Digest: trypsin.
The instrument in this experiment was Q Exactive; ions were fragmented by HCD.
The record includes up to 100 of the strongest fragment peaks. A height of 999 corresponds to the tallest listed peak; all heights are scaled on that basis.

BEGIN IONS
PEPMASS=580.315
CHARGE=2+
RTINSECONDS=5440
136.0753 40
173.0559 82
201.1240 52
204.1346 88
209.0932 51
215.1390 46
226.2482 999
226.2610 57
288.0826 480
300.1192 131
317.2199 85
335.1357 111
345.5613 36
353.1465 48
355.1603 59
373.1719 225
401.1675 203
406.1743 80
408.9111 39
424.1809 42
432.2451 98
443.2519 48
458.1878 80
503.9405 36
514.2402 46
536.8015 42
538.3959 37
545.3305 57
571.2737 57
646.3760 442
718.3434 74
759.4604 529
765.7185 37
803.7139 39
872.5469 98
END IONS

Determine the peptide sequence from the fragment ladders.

Precursor (2+) at m/z 580.315: neutral mass 1158.615 Da.

y ions, from the C-terminus, starting at water plus a proton (19.018):
y2 204.1346: +185.1168 = tentatively G + K, order unknown
y3 317.2199: +113.0853 = L/I
y4 432.2451: +115.0252 = D
y5 545.3305: +113.0854 = L/I
y6 646.3760: +101.0455 = T
y7 759.4604: +113.0844 = L/I
y8 872.5469: +113.0865 = L/I
Remaining mass between the last y ion and MH+: 287.08 = an open gap

b series, read from the N-terminus, starting from a proton (1.007):
b2 173.0559: +172.0486 = tentatively D + G, order unknown
b3 288.0826: +115.0267 = D
b4 401.1675: +113.0849 = L/I

So far the sequence reads {172.0486}DLLTLDL{185.1168}, with masses in place of the unread parts. Leu and Ile weigh the same, so both are written L.

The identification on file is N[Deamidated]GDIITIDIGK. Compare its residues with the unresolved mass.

172.0486 = N[Deamidated]G (calculated 172.048)
185.1168 = GK (calculated 185.116)
The whole peptide comes to 1158.613 Da, against 1158.615 measured.

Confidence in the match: 0.98
Assigned peaks:
204.1346,y2
317.2199,y3
432.2451,y4
545.3305,y5
646.3760,y6
759.4604,y7
872.5469,y8
173.0559,b2
288.0826,b3
401.1675,b4
373.1719,a4
215.1390,internal-IT
443.2519,internal-DIIT